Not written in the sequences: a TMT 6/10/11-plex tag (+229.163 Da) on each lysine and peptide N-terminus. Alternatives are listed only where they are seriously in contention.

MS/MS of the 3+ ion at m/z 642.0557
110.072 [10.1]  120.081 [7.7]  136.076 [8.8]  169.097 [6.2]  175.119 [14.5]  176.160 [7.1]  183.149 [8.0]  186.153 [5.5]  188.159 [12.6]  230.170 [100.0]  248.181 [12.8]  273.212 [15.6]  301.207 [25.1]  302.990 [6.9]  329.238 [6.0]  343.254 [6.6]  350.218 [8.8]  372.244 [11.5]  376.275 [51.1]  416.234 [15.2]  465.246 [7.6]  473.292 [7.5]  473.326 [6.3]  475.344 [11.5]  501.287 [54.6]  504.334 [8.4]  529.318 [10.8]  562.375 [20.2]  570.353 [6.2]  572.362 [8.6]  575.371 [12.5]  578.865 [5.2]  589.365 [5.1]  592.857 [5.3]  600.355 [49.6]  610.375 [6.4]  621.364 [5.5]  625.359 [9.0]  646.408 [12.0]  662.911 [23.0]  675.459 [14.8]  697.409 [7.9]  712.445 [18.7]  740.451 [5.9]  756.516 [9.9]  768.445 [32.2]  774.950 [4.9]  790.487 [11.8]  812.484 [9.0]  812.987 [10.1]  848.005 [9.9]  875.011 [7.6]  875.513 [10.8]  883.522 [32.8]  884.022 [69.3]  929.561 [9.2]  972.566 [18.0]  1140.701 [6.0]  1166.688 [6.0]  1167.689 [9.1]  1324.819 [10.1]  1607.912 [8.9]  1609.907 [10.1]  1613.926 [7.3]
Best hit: AAEVPAPIRDLSVK (99%)
Mods: only the fixed ones
Share of listed intensity explained: 56%
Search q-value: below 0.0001
From protein: Titin (TTN, A0A5F5PKC5)
Protein positions: 28349-28362
Stretches of unproven order: P7-R9
Identified fragments:
169.097: int. PA
230.170: cleaved tag
273.212: a1
301.207: b1
372.244: b2
376.275: y1
473.292: a3
475.344: y2
501.287: b3
562.375: y3
570.353: y8-NH3 2+
572.362: a4
578.865: y8 2+
600.355: b4
625.359: b10 2+
662.911: y10 2+
675.459: y4
697.409: b5
712.445: y11 2+
740.451: a6
768.445: b6
774.950: b13 2+
790.487: y5
812.484: y13 2+
812.987: y13 2+ 13C
929.561: y6-NH3
1324.819: y10

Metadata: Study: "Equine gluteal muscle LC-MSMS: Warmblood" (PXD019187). The sample material stems from Equus caballus. Sample conditions: strain: Warmblood; material: gluteus medius muscle; mixed groups: myofibrillar myopathy and control horses in one TMT10 set; extract: RIPA buffer protein extract, tryptic peptides. Protease used: trypsin. Mass spectrometer used: Q Exactive HF.